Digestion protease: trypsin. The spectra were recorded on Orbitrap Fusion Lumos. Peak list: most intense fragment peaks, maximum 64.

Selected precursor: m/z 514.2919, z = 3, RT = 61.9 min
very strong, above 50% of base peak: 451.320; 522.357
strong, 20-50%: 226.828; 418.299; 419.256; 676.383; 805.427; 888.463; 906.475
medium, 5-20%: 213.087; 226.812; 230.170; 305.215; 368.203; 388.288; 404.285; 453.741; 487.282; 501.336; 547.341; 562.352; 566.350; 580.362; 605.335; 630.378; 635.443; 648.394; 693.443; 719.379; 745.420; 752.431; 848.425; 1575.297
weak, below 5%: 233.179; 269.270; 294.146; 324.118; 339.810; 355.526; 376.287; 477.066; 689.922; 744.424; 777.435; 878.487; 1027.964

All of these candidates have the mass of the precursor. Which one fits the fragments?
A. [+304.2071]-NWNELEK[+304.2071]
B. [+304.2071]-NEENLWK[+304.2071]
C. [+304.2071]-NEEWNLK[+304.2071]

Best fit: A
Looking at matched b and y ions, we get 7 for A, 2 for B and 2 for C.

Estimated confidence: secure
Annotation: 305.215 [tag ion] | 419.256 [b1] | 451.320 [y1] | 562.352 [y2-H2O] | 580.362 [y2] | 605.335 [b2] | 693.443 [y3] | 719.379 [b3] | 848.425 [b4]